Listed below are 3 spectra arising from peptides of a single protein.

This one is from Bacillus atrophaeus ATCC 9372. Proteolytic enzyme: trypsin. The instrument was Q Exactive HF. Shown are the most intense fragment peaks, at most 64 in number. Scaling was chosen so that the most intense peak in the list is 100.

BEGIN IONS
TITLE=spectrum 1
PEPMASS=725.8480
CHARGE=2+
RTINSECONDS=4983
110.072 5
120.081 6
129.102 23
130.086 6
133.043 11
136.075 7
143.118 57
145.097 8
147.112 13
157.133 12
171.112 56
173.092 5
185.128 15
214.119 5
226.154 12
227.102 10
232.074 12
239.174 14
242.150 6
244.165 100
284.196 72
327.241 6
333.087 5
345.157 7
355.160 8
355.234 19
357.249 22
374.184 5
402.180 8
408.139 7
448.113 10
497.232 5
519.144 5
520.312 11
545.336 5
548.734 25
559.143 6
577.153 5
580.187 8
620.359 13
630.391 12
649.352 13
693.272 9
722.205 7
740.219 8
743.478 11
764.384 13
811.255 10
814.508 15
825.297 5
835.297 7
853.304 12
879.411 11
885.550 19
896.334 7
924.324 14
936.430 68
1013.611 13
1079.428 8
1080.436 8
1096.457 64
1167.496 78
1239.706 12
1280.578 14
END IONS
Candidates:
  GIIAC(cam)GDDEYLPK	0.99
Peak assignments: 147.11 y(1)+, 244.17 y(2)+, 357.25 y(3)+, 520.31 y(4)+, 649.35 y(5)+, 764.38 y(6)+, 879.41 y(7)+, 936.43 y(8)+, 1096.46 y(9)+, 548.73 y(9)++, 1167.50 y(10)+, 1280.58 y(11)+, 171.11 b(2)+, 284.20 b(3)+, 355.23 b(4)+, 129.10 y(1)-H2O+, 130.09 y(1)-NH3+, 226.15 y(2)-H2O+, 374.18 y(6)-NH3++, 1079.43 y(9)-NH3+, 143.12 a(2)+, 327.24 a(4)+, 157.13 int. IA-CO, 185.13 int. IA, 232.07 int. AC(cam), 333.09 int. C(cam)GD, 345.16 int. IAC(cam), 402.18 int. IAC(cam)G, 408.14 int. DEY, 448.11 int. C(cam)GDD, 133.04 imm. C(cam), 136.08 imm. Y, 1080.44 y(9)-NH3+ isotope

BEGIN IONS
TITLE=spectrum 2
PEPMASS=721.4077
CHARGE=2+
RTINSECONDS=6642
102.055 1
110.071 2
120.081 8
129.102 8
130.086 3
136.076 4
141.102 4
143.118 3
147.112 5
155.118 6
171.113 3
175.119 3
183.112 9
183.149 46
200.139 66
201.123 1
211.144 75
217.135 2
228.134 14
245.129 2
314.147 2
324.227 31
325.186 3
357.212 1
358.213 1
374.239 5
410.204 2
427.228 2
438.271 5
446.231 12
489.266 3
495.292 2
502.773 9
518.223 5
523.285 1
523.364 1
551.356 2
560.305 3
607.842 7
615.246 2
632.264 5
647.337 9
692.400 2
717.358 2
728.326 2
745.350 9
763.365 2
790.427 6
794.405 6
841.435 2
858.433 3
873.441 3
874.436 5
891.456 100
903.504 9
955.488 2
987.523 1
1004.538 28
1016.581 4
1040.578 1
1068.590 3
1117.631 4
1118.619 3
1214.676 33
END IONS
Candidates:
  NIPILPFSADNIK	0.99
Peak assignments: 147.11 y(1)+, 374.24 y(3)+, 489.27 y(4)+, 560.31 y(5)+, 647.34 y(6)+, 794.41 y(7)+, 891.46 y(8)+, 446.23 y(8)++, 1004.54 y(9)+, 502.77 y(9)++, 1117.63 y(10)+, 1214.68 y(11)+, 607.84 y(11)++, 228.13 b(2)+, 325.19 b(3)+, 438.27 b(4)+, 551.36 b(5)+, 129.10 y(1)-H2O+, 130.09 y(1)-NH3+, 357.21 y(3)-NH3+, 873.44 y(8)-H2O+, 874.44 y(8)-NH3+, 987.52 y(9)-NH3+, 200.14 a(2)+, 183.15 int. IP-CO, 211.14 int. IP, 217.14 int. PF-CO, 245.13 int. PF, 324.23 int. IPI, 358.21 int. LPF, 518.22 int. PFSAD, 632.26 int. PFSADN, 120.08 imm. F

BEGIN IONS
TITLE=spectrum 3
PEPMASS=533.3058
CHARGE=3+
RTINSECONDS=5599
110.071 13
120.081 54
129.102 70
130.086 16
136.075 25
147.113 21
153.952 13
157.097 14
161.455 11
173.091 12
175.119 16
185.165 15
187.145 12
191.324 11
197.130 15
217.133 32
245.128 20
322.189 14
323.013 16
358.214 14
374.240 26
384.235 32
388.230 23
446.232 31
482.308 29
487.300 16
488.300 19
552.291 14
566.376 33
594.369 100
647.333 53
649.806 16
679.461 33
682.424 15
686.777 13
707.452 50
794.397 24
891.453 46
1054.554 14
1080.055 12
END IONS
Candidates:
  RNIPILPFSADNIK	0.99
Peak assignments: 147.11 y(1)+, 374.24 y(3)+, 647.33 y(6)+, 794.40 y(7)+, 891.45 y(8)+, 446.23 y(8)++, 384.24 b(3)+, 594.37 b(5)+, 707.45 b(6)+, 129.10 y(1)-H2O+, 130.09 y(1)-NH3+, 566.38 a(5)+, 679.46 a(6)+, 217.13 int. PF-CO, 245.13 int. PF, 120.08 imm. F

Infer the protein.
UDP-N-acetylmuramate--L-alanine ligase (murC, A0ABM5LZY5).

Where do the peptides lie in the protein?
RNIPILPFSADNIK (46-59), NIPILPFSADNIK (47-59), GIIACGDDEYLPK (199-211).

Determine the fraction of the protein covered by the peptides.
A total of 27 of 432 residues (6%).